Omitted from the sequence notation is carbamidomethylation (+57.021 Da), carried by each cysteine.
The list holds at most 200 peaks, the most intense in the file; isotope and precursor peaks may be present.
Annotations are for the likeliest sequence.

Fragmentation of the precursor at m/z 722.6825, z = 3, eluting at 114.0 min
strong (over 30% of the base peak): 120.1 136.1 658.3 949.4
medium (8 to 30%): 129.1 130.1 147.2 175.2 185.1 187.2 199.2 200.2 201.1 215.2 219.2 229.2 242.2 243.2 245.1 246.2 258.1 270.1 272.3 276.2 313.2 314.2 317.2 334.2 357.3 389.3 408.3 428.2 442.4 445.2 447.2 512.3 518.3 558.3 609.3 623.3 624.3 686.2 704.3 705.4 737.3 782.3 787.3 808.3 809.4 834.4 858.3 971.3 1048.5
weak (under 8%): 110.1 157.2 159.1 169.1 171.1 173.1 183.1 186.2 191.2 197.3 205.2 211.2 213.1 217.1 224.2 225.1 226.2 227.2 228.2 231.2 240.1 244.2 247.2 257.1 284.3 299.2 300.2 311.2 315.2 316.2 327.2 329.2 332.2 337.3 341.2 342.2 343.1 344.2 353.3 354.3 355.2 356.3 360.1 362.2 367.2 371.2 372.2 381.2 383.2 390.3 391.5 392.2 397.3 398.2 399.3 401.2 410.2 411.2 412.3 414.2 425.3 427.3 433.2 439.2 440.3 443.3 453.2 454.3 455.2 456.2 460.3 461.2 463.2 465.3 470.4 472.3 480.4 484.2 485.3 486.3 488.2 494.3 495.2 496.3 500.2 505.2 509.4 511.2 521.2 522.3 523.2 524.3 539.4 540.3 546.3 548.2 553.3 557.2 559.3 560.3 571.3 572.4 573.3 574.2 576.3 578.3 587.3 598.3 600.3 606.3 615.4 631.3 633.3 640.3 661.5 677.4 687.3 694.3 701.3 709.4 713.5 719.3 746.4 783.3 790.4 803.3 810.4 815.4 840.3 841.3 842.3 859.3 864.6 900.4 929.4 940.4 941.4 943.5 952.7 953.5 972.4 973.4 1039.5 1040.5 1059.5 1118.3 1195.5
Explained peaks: 147.2 -> y1 +K; 317.2 -> y3 +AV; 445.2 -> y4 +Q; 558.3 -> y5 +I; 705.4 -> y6 +F; 834.4 -> y7 +E; 949.4 -> y8 +D; 1048.5 -> y9 +V; 215.2 -> b2 +IT; 574.2 -> b5 +DDE; 737.3 -> b6 +Y; 900.4 -> b7 +Y; 971.3 -> b8 +A; 609.3 -> b10^2+ +FV; 428.2 -> y4-NH3; 187.2 -> a2; 120.1 -> imm. F; 136.1 -> imm. Y; 559.3 -> y5 iso1; 972.4 -> b8 iso1
Possible sequences:
* ITDDEYYAFVDEFIQAVK, 99%
Mods: none
Chemical formula: C101H144N20O33
Calculated monoisotopic mass: 2165.0205 Da
Mass error: +2.4 ppm
Explained intensity: 22%
Bonds covered: 13 of 17
Precursor neutral mass: 2165.026 Da
Order taken from the database: I1-T2, D3-E5, A16-V17

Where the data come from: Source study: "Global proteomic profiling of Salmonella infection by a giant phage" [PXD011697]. The sample originates from Salmonella phage SPN3US. Digestion protease: trypsin. Source instrument: Orbitrap Fusion Lumos. The fragment scans are low resolution (about ±0.5 m/z).